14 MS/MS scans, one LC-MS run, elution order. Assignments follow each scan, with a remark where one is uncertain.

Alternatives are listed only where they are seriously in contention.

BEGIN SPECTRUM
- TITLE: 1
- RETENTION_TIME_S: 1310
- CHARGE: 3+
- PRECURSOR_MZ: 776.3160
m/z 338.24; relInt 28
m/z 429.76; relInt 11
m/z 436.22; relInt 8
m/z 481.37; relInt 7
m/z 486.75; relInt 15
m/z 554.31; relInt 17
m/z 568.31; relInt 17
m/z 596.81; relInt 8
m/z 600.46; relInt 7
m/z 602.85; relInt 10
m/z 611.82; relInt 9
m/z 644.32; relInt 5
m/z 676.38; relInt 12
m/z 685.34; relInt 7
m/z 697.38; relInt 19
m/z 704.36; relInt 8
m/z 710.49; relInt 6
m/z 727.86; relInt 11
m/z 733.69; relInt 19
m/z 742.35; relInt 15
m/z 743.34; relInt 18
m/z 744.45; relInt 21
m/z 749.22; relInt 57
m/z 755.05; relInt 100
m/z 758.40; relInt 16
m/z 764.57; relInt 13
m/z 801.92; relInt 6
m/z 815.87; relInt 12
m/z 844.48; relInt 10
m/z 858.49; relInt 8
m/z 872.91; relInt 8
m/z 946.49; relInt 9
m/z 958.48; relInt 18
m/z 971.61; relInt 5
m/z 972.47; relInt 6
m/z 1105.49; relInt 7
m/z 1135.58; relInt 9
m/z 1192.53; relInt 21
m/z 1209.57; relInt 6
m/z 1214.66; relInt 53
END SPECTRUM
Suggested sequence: (tmt)-GGHM(ox)DDGGYSMNFNM(diox)SSSR
Confidence: long shot
Other possibilities: (tmt)-GGHM(ox)DDGGYSM(diox)NFNMSSSR (long shot)
Localization is not certain.
Identified fragments, taking the likeliest candidate:
429.76 b6^2+
436.22 y4
481.37 b3
486.75 b8^2+
568.31 b9^2+
596.81 y10^2+
600.46 a4
602.85 b10-H2O^2+
611.82 b10^2+
743.34 b5
858.49 b6
946.49 b15^2+
972.47 b8
1105.49 y9
1135.58 b9
1192.53 y10

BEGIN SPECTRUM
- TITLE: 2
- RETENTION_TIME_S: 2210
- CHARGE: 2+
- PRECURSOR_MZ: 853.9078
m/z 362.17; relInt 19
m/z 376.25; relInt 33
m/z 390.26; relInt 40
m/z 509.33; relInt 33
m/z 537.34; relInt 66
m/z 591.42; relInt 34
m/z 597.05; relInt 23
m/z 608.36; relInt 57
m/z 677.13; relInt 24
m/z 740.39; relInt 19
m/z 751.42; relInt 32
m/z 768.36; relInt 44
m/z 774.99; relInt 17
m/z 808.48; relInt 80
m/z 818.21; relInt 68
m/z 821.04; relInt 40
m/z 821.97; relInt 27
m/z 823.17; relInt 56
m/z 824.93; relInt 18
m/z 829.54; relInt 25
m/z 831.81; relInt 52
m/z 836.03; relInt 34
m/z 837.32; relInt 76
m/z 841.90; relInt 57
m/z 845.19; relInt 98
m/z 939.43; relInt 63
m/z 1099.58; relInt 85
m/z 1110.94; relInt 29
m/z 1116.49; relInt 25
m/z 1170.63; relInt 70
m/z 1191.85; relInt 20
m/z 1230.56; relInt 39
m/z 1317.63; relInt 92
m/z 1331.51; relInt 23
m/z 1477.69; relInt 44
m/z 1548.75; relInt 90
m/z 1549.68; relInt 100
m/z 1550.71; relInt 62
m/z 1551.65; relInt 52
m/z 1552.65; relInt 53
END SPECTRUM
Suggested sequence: (tmt)-C(cam)FAC(cam)STC(cam)NTK(tmt)
Confidence: near certain
Chemical formula: C64[13C]8H117N17[15N]2O22S3; Precursor error: +1.1 ppm
Identified fragments:
362.17 a1
376.25 y1
390.26 b1
509.33 a2
537.34 b2
591.42 y3
608.36 b3
740.39 a4
751.42 y4
768.36 b4
845.19 precursor-H2O^2+
939.43 y6
1099.58 y7
1116.49 b7
1170.63 y8
1230.56 b8
1317.63 y9
1331.51 b9

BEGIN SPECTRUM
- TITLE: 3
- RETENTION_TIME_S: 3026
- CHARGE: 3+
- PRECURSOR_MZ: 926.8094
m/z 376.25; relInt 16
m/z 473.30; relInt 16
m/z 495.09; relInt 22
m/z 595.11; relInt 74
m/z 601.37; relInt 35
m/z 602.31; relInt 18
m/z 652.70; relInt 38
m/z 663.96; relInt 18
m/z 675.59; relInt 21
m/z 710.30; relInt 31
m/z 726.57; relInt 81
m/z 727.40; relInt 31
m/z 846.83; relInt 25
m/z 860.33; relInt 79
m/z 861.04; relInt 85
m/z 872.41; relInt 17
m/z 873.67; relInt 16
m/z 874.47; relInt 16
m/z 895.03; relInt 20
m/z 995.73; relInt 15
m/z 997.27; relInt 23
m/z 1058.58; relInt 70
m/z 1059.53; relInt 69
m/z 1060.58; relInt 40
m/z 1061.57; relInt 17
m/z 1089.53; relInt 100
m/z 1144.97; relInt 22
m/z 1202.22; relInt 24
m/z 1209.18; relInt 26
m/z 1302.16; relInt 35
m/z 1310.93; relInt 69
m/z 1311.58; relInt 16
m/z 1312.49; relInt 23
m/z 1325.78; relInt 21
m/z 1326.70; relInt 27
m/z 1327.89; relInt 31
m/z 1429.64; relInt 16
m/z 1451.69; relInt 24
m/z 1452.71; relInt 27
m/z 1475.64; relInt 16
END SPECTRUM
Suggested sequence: (tmt)-DQQPSGSEGEDDDAEAALK(tmt)K(tmt) at M+1
Confidence: near certain
Chemical formula: C107[13C]12H192N27[15N]3O45
Identified fragments:
376.25 y1
473.30 b2
495.09 y5^2+
595.11 y7^2+
601.37 b3
602.31 b3 isotope
652.70 y8^2+
710.30 y9^2+
726.57 y17^3+
846.83 y3
860.33 y12^2+
997.27 y15^2+
1058.58 b8
1089.53 y17^2+

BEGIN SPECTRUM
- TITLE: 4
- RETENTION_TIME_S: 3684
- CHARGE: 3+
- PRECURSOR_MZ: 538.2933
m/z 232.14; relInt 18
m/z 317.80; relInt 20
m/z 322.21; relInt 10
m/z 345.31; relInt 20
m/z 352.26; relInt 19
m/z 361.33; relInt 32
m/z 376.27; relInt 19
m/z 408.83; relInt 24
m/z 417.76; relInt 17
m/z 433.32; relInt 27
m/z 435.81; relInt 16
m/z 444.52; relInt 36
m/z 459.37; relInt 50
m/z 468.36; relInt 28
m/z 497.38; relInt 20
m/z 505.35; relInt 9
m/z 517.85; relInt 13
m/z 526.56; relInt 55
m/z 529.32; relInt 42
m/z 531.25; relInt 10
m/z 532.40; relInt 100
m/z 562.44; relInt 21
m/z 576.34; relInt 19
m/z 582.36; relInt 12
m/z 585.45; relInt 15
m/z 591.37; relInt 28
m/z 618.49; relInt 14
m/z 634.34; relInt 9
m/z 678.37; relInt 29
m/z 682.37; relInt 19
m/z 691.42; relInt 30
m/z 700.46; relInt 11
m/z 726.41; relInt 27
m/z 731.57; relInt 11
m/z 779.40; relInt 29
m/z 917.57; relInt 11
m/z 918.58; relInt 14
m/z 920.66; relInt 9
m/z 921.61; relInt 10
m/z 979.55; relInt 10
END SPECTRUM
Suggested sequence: (tmt)-GPIHSLTFSPN(deam)GR
Confidence: near certain
Chemical formula: C69[13C]4H114N19[15N]O21; Precursor error: +0.5 ppm
Identified fragments:
232.14 y2
317.80 b4^2+
361.33 b5^2+
408.83 b6-H2O^2+
417.76 b6^2+
459.37 b7-H2O^2+
468.36 b7^2+
497.38 b3
531.25 y5
532.40 precursor-H2O^3+
576.34 b9-H2O^2+
585.45 b9^2+
634.34 b4 or b10^2+
678.37 y6
682.37 b11-H2O^2+
691.42 b11^2+
779.40 y7
917.57 b7-H2O
979.55 y9

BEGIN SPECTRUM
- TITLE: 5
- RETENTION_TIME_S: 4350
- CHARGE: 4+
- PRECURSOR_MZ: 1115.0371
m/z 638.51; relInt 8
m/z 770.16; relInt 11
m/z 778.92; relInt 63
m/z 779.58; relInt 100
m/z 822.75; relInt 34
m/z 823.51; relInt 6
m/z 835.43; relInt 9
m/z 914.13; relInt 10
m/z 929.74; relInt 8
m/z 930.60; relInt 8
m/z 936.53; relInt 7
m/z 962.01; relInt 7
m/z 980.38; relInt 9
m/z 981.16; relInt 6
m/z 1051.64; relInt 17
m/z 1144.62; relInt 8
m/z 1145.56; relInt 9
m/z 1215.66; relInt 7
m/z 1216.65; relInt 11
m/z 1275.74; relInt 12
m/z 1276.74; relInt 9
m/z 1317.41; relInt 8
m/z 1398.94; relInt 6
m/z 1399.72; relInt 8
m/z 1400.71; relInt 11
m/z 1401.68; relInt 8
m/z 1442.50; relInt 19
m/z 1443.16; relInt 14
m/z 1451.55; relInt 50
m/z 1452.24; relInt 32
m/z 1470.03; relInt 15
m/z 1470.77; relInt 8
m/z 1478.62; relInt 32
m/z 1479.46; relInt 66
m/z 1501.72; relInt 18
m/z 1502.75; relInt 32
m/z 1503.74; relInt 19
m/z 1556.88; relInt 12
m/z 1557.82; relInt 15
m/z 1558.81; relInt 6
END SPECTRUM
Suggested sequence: (tmt)-NVQQDN(deam)SEAGTQPQVQTDAQQTSQSPPSPELTSEENK(tmt)
Confidence: long shot
Other possibilities: (tmt)-N(deam)VQQDNSEAGTQPQVQTDAQQTSQSPPSPELTSEENK(tmt) (long shot); (tmt)-NVQQDNSEAGTQPQ(deam)VQTDAQQTSQSPPSPELTSEENK(tmt) (long shot); (tmt)-NVQQ(deam)DNSEAGTQPQVQTDAQQTSQSPPSPELTSEENK(tmt) (long shot)
Localization is not certain.
Identified fragments, taking the likeliest candidate:
638.51 y9^2+
778.92 y12^2+
822.75 y13^2+
835.43 y5
914.13 b15^2+
936.53 y6
1145.56 b8
1216.65 b9
1275.74 y9
1276.74 y9 isotope
1398.94 b24-H2O^2+
1442.50 b25-H2O^2+
1451.55 b25^2+
1478.62 y25^2+
1502.75 b12
1503.74 b12 isotope
1556.88 y12
1557.82 y12 isotope

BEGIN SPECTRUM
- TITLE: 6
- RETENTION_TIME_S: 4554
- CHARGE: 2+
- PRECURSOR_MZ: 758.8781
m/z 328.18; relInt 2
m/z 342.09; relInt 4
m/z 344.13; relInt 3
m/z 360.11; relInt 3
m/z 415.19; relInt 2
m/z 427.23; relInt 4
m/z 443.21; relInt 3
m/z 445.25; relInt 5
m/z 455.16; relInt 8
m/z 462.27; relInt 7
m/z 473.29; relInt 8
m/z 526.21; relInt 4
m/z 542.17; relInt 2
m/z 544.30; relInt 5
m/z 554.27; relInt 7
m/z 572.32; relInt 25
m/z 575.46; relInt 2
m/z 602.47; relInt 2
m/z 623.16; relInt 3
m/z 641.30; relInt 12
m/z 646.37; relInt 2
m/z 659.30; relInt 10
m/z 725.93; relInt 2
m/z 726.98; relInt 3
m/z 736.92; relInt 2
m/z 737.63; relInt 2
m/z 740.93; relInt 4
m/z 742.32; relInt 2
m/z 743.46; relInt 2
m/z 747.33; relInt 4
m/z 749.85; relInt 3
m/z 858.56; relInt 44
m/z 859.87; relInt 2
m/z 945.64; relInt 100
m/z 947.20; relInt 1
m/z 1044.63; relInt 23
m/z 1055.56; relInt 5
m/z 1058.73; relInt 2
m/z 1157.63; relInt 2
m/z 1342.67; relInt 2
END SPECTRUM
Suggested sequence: EDDLVSPDALSTVR
Confidence: near certain
Chemical formula: C63H105N17O26; Precursor error: -0.0 ppm
Identified fragments:
342.09 b3-H2O
360.11 b3
455.16 b4-H2O
462.27 y4
544.30 a5
554.27 b5-H2O
572.32 b5
575.46 y5
641.30 b6-H2O
646.37 y6
659.30 b6
743.46 y7-H2O
749.85 precursor-H2O^2+
858.56 y8
945.64 y9
1044.63 y10
1055.56 b10
1342.67 b13

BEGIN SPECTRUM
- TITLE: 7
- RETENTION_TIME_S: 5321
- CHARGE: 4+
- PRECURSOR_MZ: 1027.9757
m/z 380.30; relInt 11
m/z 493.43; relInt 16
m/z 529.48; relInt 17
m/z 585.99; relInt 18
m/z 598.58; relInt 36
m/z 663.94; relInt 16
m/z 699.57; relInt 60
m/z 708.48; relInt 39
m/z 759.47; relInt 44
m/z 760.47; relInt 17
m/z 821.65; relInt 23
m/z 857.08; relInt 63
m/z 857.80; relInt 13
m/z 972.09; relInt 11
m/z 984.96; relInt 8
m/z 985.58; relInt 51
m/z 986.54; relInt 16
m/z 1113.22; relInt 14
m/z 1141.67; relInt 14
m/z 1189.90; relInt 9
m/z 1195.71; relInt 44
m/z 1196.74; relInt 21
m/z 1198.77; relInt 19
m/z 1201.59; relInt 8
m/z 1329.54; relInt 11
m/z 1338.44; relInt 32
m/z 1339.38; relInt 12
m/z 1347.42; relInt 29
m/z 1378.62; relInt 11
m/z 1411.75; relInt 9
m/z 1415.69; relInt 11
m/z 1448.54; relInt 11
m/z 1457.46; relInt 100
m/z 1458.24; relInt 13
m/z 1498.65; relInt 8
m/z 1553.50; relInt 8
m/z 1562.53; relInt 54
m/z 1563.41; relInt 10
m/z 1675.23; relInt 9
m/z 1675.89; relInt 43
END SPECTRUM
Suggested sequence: (tmt)-C(cam)HESQGELSSAPEAPGTQEGPTC(cam)DGTPLPEPGTSELR at M+1
Confidence: very likely
Chemical formula: C166[13C]4H268N47[15N]O66S2
Identified fragments:
380.30 y7^2+
493.43 y9^2+
529.48 b7^2+
585.99 b8^2+
598.58 y11^2+
708.48 b11^2+
759.47 y7
760.47 y7 isotope
821.65 b13^2+
857.08 b14^2+
985.58 y9
986.54 y9 isotope
1113.22 b19^2+
1141.67 b20^2+
1189.90 y23-H2O^2+ or b21^2+
1195.71 y11
1196.74 y11 isotope
1198.77 y23^2+
1347.42 y26^2+
1415.69 b11
1448.54 b26-H2O^2+ or b26-NH3^2+
1457.46 b26^2+
1553.50 b28-H2O^2+
1562.53 b28^2+
1675.23 b30^2+

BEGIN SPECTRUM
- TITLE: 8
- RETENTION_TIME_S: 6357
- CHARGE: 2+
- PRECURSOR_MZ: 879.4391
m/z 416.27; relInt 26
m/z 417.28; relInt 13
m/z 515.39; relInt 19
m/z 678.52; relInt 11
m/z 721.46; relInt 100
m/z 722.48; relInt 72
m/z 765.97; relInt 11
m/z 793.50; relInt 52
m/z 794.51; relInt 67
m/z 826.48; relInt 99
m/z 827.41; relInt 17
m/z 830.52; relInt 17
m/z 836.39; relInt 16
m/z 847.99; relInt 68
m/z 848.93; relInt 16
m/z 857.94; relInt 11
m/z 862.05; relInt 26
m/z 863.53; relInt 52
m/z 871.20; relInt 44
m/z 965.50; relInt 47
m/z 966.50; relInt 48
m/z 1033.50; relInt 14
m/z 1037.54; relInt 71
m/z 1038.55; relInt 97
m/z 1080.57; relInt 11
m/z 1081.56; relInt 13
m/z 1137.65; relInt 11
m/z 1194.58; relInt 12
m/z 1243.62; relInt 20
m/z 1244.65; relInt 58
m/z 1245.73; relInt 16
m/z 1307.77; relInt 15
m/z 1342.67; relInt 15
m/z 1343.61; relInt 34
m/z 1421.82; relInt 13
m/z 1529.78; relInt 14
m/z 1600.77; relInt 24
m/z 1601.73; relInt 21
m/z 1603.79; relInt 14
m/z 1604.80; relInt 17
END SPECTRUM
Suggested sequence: (tmt)-WVYDEDVGINYR
Confidence: near certain
Chemical formula: C78[13C]4H117N18[15N]O24; Precursor error: +0.7 ppm
Identified fragments:
416.27 b1
515.39 b2
678.52 b3
721.46 y6
793.50 b4
836.39 y7
965.50 y8
1037.54 b6
1080.57 y9
1243.62 y10
1342.67 y11

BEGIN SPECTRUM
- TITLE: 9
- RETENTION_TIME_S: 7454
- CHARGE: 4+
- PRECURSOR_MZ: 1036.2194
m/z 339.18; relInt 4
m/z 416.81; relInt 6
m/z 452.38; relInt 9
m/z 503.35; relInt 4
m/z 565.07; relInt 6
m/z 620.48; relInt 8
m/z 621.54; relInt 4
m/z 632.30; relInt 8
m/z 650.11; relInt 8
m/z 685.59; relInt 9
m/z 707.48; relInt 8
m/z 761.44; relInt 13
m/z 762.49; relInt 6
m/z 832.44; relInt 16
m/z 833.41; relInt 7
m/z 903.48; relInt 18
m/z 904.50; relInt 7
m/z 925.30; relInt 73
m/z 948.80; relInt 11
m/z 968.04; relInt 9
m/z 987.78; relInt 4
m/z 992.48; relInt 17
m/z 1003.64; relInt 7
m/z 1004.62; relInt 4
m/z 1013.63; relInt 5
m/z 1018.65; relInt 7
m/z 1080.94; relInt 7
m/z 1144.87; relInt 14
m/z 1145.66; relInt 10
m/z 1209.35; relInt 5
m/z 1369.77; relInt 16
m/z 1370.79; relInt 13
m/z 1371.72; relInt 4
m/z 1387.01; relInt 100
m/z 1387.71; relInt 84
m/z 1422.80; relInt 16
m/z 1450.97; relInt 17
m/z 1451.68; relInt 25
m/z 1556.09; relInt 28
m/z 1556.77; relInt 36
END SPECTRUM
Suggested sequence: (tmt)-SGEEEAAQPLGAPEEEPTDGQDASSHC(cam)LWVDEFAPR at M+1
Confidence: likely
Other possibilities: (tmt)-SGEEEAAQPLGAPEEEPTDGQ(deam)DASSHC(cam)LWVDEFAPR (long shot)
A deamidated peptide is hard to tell from a heavier isotope of the unmodified one.
Identified fragments, taking the likeliest candidate:
416.81 b6^2+
452.38 b7^2+
503.35 b3
632.30 b4
685.59 b12^2+
761.44 b5
762.49 b5 isotope
832.44 b6
903.48 b7
904.50 b7 isotope
948.80 y25^3+
1013.63 b8-H2O
1144.87 y20^2+
1209.35 y21^2+
1369.77 b12
1370.79 b12 isotope
1387.01 y24^2+
1450.97 y26^2+
1556.09 y28^2+

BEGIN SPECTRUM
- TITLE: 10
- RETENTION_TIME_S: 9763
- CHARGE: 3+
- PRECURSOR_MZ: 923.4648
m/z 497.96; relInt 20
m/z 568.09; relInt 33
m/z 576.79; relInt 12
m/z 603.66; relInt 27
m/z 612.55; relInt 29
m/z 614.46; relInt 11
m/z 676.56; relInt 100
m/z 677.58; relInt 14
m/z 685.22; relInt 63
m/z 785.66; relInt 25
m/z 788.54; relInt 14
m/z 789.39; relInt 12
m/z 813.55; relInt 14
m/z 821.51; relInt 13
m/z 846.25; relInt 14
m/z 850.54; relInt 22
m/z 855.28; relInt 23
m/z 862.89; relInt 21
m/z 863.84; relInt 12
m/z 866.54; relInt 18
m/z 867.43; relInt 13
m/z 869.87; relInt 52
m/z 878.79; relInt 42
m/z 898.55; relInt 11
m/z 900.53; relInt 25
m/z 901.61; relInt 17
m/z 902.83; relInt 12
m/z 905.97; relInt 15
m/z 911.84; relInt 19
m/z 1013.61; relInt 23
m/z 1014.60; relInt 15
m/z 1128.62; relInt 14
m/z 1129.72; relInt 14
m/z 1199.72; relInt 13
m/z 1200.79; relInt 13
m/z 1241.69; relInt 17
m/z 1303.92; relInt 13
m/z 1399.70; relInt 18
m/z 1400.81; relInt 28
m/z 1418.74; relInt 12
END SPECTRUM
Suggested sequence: (tmt)-AVTLHDQGTAQW(diox)ADLSSQFYLR
Confidence: very likely
Chemical formula: C120[13C]4H187N32[15N]O39; Precursor error: -1.5 ppm
Identified fragments:
497.96 b7^2+
568.09 b9-H2O^2+
576.79 b9^2+
612.55 b10^2+
614.46 b4
676.56 b11^2+
785.66 b12^2+
813.55 y6
850.54 y14-H2O^2+
866.54 b6
869.87 b14-H2O^2+ or b14-NH3^2+
878.79 b14^2+
900.53 y7
901.61 y7 isotope
1013.61 y8
1014.60 y8 isotope
1128.62 y9
1199.72 y10

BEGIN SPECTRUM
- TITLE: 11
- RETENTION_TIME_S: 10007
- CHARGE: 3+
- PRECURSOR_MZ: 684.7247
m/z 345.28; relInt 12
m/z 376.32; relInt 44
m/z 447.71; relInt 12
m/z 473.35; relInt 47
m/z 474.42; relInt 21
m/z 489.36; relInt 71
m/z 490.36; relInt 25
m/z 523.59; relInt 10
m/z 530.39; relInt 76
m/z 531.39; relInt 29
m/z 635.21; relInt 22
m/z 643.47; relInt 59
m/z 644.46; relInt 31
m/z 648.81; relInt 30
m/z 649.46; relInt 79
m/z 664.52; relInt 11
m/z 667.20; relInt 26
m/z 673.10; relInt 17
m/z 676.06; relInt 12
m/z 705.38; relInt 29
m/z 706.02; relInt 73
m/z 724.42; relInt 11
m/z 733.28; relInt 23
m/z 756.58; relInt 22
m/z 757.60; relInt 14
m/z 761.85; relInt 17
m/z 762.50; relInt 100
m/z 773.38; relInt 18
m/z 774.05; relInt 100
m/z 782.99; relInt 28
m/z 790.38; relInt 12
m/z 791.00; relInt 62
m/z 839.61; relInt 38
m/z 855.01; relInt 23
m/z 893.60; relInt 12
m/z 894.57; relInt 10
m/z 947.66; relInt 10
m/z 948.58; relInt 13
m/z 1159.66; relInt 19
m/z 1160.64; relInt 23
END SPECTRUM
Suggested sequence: (tmt)-N(deam)EVDMQVLHLLGPK(tmt)
Confidence: toss-up
Other possibilities: (tmt)-NEVDMQ(deam)VLHLLGPK(tmt) (long shot)
Localization is not certain.
Identified fragments, taking the likeliest candidate:
345.28 b1
376.32 y1
473.35 y2
530.39 y3
531.39 y3 isotope
643.47 y4
644.46 y4 isotope
648.81 b9^2+
705.38 b10^2+
756.58 y5
757.60 y5 isotope
761.85 b11^2+
790.38 b12^2+ or y12^2+
893.60 y6
1159.66 b8

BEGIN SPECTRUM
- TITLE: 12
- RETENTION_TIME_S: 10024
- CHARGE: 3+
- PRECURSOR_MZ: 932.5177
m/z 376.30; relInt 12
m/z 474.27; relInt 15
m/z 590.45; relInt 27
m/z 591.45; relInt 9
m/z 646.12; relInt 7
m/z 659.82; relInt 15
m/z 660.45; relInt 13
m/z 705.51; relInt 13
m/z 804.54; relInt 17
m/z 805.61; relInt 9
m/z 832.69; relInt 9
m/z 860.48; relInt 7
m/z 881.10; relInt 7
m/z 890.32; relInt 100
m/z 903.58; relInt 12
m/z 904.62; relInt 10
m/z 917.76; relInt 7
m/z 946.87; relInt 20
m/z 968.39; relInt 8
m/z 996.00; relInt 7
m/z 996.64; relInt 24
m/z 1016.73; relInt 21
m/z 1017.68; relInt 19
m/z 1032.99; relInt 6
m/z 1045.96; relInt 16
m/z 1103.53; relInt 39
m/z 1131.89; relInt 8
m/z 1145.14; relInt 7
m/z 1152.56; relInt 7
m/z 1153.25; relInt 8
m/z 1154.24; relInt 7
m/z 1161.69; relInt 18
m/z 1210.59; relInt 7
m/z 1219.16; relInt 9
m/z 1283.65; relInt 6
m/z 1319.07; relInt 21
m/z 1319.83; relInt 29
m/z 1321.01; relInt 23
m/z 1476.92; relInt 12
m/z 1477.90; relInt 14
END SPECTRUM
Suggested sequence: (tmt)-EDQEETK(tmt)PTFDIVVDTLK(tmt) at M+1
Confidence: very likely
Other possibilities: (tmt)-EDQ(deam)EETK(tmt)PTFDIVVDTLK(tmt) (long shot)
A deamidated peptide is hard to tell from a heavier isotope of the unmodified one.
Chemical formula: C116[13C]12H207N24[15N]3O41
Identified fragments, taking the likeliest candidate:
376.30 y1
474.27 b2
590.45 y3
591.45 y3 isotope
646.12 y13^3+
659.82 b7^2+
705.51 y4
804.54 y5
805.61 y5 isotope
832.69 b10^2+
860.48 b5
881.10 b11-H2O^2+
890.32 b11^2+
903.58 y6
917.76 y12^2+
946.87 b12^2+
968.39 y13^2+
996.00 b13^2+
1016.73 y7
1032.99 y14^2+
1045.96 b14^2+
1103.53 b15^2+
1131.89 y8
1219.16 y17^2+
1476.92 y11
1477.90 y11 isotope

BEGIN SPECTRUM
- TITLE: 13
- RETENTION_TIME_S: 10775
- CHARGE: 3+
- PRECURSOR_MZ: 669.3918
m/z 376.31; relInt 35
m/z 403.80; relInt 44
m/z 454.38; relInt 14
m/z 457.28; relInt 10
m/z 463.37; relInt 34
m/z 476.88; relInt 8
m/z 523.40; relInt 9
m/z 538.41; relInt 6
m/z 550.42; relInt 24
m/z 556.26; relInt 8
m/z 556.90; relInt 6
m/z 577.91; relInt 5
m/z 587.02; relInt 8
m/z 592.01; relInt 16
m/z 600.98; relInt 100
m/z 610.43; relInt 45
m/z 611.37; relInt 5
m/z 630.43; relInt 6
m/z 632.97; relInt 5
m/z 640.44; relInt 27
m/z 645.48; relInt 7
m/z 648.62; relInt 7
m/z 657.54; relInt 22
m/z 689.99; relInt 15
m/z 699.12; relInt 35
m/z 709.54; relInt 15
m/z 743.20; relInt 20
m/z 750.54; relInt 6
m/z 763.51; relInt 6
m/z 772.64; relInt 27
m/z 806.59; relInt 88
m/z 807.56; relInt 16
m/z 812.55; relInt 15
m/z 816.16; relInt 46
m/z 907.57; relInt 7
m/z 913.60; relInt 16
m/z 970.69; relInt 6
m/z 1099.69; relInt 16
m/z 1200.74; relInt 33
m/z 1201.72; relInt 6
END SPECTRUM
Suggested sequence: (tmt)-VLEQLTGQ(deam)TPVFSK(tmt)
Confidence: near certain
Chemical formula: C86[13C]8H154N18[15N]2O27; Precursor error: +1.7 ppm
Identified fragments:
376.31 y1
403.80 y5^2+
454.38 y6^2+
463.37 y2
476.88 b7-H2O^2+
538.41 y8-H2O^2+
550.42 b8^2+
592.01 b9-H2O^2+
600.98 b9^2+
610.43 y3
611.37 y3 isotope
640.44 b10-H2O^2+
645.48 y10-H2O^2+
689.99 b11-H2O^2+
699.12 b11^2+
709.54 y4
763.51 b12-H2O^2+
772.64 b12^2+
806.59 y5
807.56 y5 isotope
812.55 b5
816.16 b13^2+
907.57 y6
913.60 b6
970.69 b7
1099.69 b8
1200.74 b9
1201.72 b9 isotope

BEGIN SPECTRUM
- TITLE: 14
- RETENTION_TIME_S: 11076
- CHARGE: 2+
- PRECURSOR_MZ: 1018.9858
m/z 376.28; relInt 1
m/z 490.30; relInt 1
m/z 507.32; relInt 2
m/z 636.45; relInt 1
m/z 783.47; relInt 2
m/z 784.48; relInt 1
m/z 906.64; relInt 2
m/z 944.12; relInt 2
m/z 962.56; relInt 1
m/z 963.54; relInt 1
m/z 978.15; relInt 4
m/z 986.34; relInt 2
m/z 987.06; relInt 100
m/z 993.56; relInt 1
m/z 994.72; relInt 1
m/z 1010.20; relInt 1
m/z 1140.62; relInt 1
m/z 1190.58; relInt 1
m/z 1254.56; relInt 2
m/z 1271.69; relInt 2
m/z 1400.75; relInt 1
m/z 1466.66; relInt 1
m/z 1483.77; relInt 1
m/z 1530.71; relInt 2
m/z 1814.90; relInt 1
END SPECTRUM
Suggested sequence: (tmt)-M(ox)EMEMEQVFEMK(tmt) at M+1
Confidence: toss-up
Other possibilities: (tmt)-MEMEM(ox)EQVFEMK(tmt) at M+1 (long shot); (tmt)-MEM(ox)EMEQVFEMK(tmt) at M+1 (long shot); (tmt)-MEM(ox)EMEQ(deam)VFEMK(tmt) (long shot)
Identified fragments, taking the likeliest candidate:
376.28 y1
507.32 y2
636.45 y3
783.47 y4
784.48 y4 isotope

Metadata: Sample from Homo sapiens. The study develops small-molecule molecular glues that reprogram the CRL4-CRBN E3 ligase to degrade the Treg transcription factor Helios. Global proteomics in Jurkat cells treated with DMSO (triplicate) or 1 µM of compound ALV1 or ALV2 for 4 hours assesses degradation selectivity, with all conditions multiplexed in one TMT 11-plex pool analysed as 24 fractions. Conditions of this sample: run type: fraction series; strain: Jurkat; material: cells; health: T-cell acute lymphoblastic leukemia cell line; time: 4 hours; tmt channels: vehicle (DMSO) x3, ALV1 1 µM, ALV2 1 µM; fraction: 23. Digestion of the proteins employed trypsin. The mass spectrometer used was Orbitrap Fusion Lumos, with CID as the fragmentation method. Fragment masses are of low resolution, good to about 0.5 m/z.